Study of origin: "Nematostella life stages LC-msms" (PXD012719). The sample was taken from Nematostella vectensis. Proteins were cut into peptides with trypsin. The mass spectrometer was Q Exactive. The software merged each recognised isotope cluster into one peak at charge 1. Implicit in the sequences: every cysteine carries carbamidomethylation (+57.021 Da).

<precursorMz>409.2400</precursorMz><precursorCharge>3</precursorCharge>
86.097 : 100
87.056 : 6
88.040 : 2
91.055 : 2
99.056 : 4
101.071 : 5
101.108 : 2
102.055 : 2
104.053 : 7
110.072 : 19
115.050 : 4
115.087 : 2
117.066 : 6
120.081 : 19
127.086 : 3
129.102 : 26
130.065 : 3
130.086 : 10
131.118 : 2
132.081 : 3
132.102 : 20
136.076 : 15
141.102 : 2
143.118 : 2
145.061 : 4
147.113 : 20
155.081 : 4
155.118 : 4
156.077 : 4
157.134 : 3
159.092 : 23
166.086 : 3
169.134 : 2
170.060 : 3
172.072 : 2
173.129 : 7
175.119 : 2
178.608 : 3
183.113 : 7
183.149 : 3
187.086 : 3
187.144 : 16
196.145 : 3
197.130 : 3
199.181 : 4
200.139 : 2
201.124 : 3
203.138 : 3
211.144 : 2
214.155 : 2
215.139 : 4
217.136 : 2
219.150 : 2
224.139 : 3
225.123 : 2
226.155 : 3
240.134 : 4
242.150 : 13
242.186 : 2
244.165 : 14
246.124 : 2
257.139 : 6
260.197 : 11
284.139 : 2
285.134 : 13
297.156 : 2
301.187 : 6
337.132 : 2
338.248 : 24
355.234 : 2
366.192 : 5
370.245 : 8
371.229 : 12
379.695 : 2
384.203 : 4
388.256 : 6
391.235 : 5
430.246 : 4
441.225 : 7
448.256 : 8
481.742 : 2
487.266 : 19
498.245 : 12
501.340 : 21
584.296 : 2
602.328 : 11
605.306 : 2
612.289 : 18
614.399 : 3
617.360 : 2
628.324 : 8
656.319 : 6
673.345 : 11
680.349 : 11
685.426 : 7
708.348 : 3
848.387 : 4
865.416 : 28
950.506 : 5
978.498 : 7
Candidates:
1. HFVGGNILQIK - 99%
Modified residues: none
Elemental formula: C57H92N16O14
Error: +0.2 ppm
Share of listed intensity explained: 45%
Bond coverage: 9 of 10
Measured neutral mass: 1224.698 Da
Peak labels:
m/z 86.097: immonium L/I
m/z 87.056: immonium N
m/z 101.071: immonium Q
m/z 101.108: immonium K
m/z 110.072: immonium H
m/z 120.081: immonium F
m/z 129.102: y1-H2O
m/z 130.086: y1-NH3
m/z 147.113: y1
m/z 242.186: y2-H2O
m/z 257.139: a2
m/z 260.197: y2
m/z 285.134: b2
m/z 355.234: internal ILQ
m/z 366.192: b3-H2O
m/z 370.245: y3-H2O
m/z 371.229: y3-NH3
m/z 384.203: b3
m/z 388.256: y3
m/z 441.225: b4
m/z 498.245: b5
m/z 501.340: y4
m/z 584.296: a6
m/z 612.289: b6
m/z 708.348: b7-NH3